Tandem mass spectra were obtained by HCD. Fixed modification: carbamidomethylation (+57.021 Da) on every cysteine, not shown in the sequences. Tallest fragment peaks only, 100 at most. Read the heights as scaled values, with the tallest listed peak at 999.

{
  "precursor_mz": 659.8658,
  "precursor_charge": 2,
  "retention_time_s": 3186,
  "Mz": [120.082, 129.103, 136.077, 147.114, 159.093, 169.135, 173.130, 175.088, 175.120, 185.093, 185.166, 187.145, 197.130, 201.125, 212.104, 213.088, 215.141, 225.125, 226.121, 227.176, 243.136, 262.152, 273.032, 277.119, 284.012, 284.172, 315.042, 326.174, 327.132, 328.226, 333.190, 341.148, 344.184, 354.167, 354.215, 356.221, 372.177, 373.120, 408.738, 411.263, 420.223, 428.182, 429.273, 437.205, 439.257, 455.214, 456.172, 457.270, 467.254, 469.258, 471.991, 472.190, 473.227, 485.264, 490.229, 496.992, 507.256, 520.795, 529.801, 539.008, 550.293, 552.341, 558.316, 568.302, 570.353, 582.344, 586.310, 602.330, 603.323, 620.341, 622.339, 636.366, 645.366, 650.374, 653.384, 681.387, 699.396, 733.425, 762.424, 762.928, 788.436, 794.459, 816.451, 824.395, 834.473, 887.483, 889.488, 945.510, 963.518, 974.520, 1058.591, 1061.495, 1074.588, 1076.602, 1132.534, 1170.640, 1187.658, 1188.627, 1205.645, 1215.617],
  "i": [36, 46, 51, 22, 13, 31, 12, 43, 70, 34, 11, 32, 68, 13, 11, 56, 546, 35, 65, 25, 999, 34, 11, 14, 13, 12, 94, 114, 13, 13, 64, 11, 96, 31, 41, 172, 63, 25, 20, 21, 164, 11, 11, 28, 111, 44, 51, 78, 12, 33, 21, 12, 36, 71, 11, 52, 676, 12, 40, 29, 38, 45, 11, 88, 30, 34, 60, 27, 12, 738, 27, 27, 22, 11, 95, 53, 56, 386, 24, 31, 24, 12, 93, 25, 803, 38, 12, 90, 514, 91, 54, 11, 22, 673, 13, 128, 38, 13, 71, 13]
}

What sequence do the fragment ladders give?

Precursor neutral mass is 1317.717 Da (m/z 659.8658, charge state 2+).

y series (read from the C-terminus; start 19.018, water plus a proton):
y1 175.120: +156.102 = R
y2 262.152: +87.032 = S
y3 333.190: +71.038 = A
y4 420.223: +87.033 = S
y5 507.256: +87.033 = S
y6 620.341: +113.085 = L/I
y7 733.425: +113.084 = L/I
y8 834.473: +101.048 = T
y9 963.518: +129.045 = E
y10 1076.602: +113.084 = L/I
y11 1205.645: +129.043 = E
End of the y ladder to MH+: 113.08 = L/I

Reading from the N-terminal end, the b series starts at a proton (1.007):
b2 243.136: +242.129 = possibly E + L/I, or K + N (order not shown)
b3 356.221: +113.085 = L/I
b4 485.264: +129.043 = E
b5 586.310: +101.046 = T
b6 699.396: +113.086 = L/I

The matching peptide is LELETLLSSASR; 1317.714 Da is its calculated mass. Caveat: nothing in these steps tells L from I.

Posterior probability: 99%
Annotated peaks: b2 = 243.14 | y8 = 834.47 | y6 = 620.34 | y5 = 507.26 | y10 = 1076.60 | a2 = 215.14 | y9 = 963.52 | y7 = 733.43 | b3 = 356.22 | y4 = 420.22 | internal-LET-H2O = 326.17 | internal-LET = 344.18 | y9-H2O = 945.51 | b5-H2O = 568.30 | a4 = 457.27 | y11 = 1205.65 | b4 = 485.26 | y1 = 175.12 | y3 = 333.19 | internal-ELE = 372.18 | b5 = 586.31 | b6 = 699.40 | y10-H2O = 1058.59 | b6-H2O = 681.39 | y10-H2O^2+ = 529.80 | internal-ELET = 473.23 | b2-H2O = 225.13 | y2 = 262.15 | internal-ELE-H2O = 354.17 | y6-H2O = 602.33 | internal-LL = 227.18 | y8-H2O^2+ = 408.74 | internal-LS = 201.13 | a3 = 328.23 | y11-NH3 = 1188.63 | internal-LS-CO = 173.13 | y11^2+ = 603.32 | b4-H2O = 467.25 | a5 = 558.32 | y5-NH3 = 490.23